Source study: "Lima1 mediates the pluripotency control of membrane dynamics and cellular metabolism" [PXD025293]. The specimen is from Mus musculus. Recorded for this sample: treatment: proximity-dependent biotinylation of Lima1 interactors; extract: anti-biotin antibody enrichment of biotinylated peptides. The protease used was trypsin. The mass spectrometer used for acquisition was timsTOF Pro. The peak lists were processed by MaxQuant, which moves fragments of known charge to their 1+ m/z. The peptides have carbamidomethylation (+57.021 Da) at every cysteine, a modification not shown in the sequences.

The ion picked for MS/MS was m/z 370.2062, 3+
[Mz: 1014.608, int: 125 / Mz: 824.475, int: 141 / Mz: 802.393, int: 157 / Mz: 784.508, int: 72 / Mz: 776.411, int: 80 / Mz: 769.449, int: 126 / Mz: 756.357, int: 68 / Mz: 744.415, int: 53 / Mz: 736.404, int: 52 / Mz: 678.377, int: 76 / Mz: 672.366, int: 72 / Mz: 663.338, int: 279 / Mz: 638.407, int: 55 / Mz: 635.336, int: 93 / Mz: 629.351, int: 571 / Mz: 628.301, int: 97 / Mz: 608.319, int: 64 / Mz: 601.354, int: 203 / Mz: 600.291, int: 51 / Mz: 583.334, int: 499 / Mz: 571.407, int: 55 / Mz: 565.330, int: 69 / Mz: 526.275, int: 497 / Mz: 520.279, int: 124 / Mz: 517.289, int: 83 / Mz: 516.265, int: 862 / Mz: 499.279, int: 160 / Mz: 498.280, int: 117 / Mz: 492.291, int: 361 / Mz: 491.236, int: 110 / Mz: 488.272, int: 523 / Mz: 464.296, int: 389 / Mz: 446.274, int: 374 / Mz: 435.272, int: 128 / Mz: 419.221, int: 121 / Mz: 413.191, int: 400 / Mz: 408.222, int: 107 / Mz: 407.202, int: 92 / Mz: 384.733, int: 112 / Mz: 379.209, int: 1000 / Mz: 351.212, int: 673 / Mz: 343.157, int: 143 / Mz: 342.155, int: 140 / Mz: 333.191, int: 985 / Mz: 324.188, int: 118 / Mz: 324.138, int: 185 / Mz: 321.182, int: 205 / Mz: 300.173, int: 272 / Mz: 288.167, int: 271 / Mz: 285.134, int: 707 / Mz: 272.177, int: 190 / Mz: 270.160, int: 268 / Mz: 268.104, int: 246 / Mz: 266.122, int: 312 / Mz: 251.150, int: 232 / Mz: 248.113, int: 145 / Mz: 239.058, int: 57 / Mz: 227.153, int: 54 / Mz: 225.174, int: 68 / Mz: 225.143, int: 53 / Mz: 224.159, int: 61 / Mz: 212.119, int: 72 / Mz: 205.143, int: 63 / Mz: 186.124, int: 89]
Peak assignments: 333.19 y2 +WK | 446.27 y3 +L | 583.33 y4 +H | 824.48 y7 +GAL | 321.18 y8^3+ +H | 285.13 b2 +FH | 342.16 b3 +G | 413.19 b4 +A | 526.28 b5 +L | 663.34 b6 +H | 776.41 b7 +L | 498.28 a5 | 635.34 a6 | 266.12 internal HGA | 379.21 internal HGAL | 435.27 internal ALHL
Peptide: FHGALHLWK 99%
Modified residues: none
Molecular formula: C55H77N15O10
Calculated mass: 1107.5978 Da
Cleavages seen: 7 of 8
Protein match: Elongator complex protein 2 (Elp2, Q91WG4)
Protein positions: 360-368
Organism: Mus musculus
Observed mass: 1107.597 Da